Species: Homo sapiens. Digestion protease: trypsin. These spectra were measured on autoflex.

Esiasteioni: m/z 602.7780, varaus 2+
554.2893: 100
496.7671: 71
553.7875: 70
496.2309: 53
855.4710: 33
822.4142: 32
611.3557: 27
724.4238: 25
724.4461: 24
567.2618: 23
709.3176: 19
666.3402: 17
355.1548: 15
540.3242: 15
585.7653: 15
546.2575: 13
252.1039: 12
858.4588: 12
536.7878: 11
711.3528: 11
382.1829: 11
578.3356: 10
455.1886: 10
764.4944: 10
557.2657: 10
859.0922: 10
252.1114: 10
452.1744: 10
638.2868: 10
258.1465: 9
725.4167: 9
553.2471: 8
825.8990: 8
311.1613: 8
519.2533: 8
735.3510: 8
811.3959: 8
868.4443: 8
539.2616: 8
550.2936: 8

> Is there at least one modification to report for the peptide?
Yes, phosphorylation on S8.

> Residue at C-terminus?
Lysine [K].

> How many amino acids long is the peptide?
The peptide is 11 residues long.

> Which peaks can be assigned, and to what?
252.1114 b3
258.1465 y2-17
496.2309 b5
496.7671 y9-98(2+)
540.3242 y5-98
553.7875 precursor-98(2+)
567.2618 b6
611.3557 y6-98
638.2868 y5
666.3402 b7
709.3176 y6
724.4461 y7-98
735.3510 b8-98
822.4142 y7
855.4710 y8-98

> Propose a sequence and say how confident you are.
GGHMIAVS(ph)PQK (prob. 0.99)

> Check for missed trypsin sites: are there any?
No.

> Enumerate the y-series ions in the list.
y5, y6 and y7.

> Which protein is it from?
YEATS domain-containing protein 2 (YEATS2, Q9ULM3), residues 620 to 630.